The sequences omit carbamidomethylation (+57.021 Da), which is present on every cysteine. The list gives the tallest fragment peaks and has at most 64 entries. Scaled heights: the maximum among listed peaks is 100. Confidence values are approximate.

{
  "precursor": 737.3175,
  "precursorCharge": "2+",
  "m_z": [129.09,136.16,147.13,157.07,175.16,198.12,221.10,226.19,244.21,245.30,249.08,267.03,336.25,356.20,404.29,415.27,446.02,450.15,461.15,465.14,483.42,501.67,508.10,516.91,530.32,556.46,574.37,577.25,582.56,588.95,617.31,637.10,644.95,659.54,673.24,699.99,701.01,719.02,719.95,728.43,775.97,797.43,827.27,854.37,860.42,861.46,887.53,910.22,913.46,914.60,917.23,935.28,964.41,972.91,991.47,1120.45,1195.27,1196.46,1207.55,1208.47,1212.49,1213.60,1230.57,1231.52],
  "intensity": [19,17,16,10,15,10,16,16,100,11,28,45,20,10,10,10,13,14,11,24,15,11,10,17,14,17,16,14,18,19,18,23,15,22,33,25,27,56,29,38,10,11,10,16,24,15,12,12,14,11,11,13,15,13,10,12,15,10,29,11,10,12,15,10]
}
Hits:
- EHSEMSNNVSDPK - 0.99
PTMs: none; Elemental formula: C58H92N18O25S; Theoretical neutral mass: 1472.6202 Da; Share of listed intensity explained: 39%; Cleavages seen: 6 of 12; Neutral mass: 1472.620 Da; Stretches of unproven order: E1-H2, S6-D11
Annotation: y2 244.21 | b2 267.03 | prec-H2O++ 728.43 | y12++ or a6 673.24 | y11 1207.55 | b2-H2O 249.08 | b4-H2O 465.14 | y8 860.42 | y1-H2O 129.09 | y2-H2O 226.19 | y1 147.13 | b11 1230.57 | y8 isotope 861.46 | y10 1120.45 | y11 isotope 1208.47 | b11-H2O 1212.49 | b11 isotope 1231.52 | y9 991.47

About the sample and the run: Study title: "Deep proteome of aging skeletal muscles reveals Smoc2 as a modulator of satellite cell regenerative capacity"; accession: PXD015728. The biological material was derived from Homo sapiens. The protein sample was treated with trypsin for digestion. Run on Orbitrap Fusion Lumos. Fragment tolerance: 0.5 m/z.